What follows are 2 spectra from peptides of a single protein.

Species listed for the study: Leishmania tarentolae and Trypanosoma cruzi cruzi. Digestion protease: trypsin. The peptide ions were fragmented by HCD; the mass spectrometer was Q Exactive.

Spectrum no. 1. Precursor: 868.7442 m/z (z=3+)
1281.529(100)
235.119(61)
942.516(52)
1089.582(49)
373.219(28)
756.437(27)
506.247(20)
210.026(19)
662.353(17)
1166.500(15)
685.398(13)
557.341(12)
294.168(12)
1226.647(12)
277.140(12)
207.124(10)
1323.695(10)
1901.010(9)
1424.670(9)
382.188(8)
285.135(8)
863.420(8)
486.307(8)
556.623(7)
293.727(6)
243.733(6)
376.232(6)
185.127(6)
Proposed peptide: HRPDGSVNMGDDPHFWAQALPTR (high)
Ion assignments:
373.219: y3
486.307: y4
557.341: y5
685.398: y6
756.437: y7
942.516: y8
1089.582: y9
1226.647: y10
1323.695: y11
662.353: y11++
294.168: b2
506.247: b4
863.420: b8
1166.500: b11
1281.529: b12
277.140: b2-NH3
185.127: int. AL
207.124: int. PH-CO
235.119: int. PH
285.135: int. HF
382.188: int. PHF

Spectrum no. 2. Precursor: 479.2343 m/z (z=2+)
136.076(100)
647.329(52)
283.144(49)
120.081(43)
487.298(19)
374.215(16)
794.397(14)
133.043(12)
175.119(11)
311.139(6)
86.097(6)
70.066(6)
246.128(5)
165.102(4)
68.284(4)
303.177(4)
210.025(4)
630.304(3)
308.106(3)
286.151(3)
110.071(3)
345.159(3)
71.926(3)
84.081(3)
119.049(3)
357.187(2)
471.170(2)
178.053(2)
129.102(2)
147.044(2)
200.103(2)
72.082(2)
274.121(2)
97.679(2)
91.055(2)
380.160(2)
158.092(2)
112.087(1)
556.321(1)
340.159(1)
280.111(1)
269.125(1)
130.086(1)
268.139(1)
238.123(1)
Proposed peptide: YFC[+57.0215]LAQR (high)
Ion assignments:
175.119: y1
303.177: y2
374.215: y3
487.298: y4
647.329: y5
794.397: y6
311.139: b2
471.170: b3
158.092: y1-NH3
286.151: y2-NH3
357.187: y3-NH3
630.304: y5-NH3
283.144: a2
200.103: int. AQ
246.128: int. C[+57.0215]L-CO
274.121: int. C[+57.0215]L
280.111: int. FC[+57.0215]-CO
308.106: int. FC[+57.0215]
345.159: int. C[+57.0215]LA
86.097: imm. L/I
112.087: imm. R-NH3
120.081: imm. F
133.043: imm. C(cam)
136.076: imm. Y

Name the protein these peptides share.
Phosphatidylethanolamine-binding protein (LtaPh_3218800, A0A640KQW7, Leishmania tarentolae).

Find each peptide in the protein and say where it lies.
YFCLAQR (414-420), HRPDGSVNMGDDPHFWAQALPTR (514-536).

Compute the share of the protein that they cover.
Together they cover 30 out of 565 residues (5%).